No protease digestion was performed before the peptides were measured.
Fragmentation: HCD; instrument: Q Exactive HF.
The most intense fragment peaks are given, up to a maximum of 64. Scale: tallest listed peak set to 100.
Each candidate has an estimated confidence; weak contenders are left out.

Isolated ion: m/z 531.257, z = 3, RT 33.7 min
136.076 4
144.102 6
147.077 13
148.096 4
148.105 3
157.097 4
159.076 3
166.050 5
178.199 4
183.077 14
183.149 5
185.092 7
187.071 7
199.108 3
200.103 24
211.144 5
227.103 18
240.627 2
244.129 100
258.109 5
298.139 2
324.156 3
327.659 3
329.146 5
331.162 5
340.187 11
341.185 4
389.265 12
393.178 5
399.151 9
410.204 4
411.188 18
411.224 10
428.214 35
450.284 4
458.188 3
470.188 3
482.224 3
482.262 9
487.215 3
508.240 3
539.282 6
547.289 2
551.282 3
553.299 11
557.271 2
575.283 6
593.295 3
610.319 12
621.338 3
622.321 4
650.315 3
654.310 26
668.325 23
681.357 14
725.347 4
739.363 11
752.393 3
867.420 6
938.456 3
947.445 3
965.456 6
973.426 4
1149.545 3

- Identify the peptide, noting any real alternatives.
  AQPLEAAADAPEPSPQ - almost certain, 99%

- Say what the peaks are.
  y1 (147.077), int. PS-28 (157.097), int. AD-28 (159.076), b2-17 (183.077), int. PL-28 (183.149), int. PS (185.092), int. AD (187.071), b2 (200.103), int. PL (211.144), y2-17 (227.103), y2 (244.129), int. AAD (258.109), int. APE (298.139), int. PEP (324.156), int. AAAD (329.146), y3 (331.162), int. PLE (340.187), y4-18 (410.204), y4-17 (411.188), int. PLEA (411.224), y4 (428.214), int. PLEAA (482.262), int. PEPSP (508.240), b5 (539.282), int. PLEAAA (553.299), b6-17 (593.295), b6 (610.319), y6 (654.310), b7 (681.357), y7 (725.347), b8 (752.393), b9 (867.420), b10 (938.456)

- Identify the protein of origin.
  Uncharacterized protein (LOC112282985, A9RPW8), residues 259 to 274.

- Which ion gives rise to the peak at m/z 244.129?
  It is y2 at m/z 244.129: the last 2 residues (PQ), charge 1+.

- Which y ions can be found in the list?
  y1, y2, y3, y4, y6 and y7.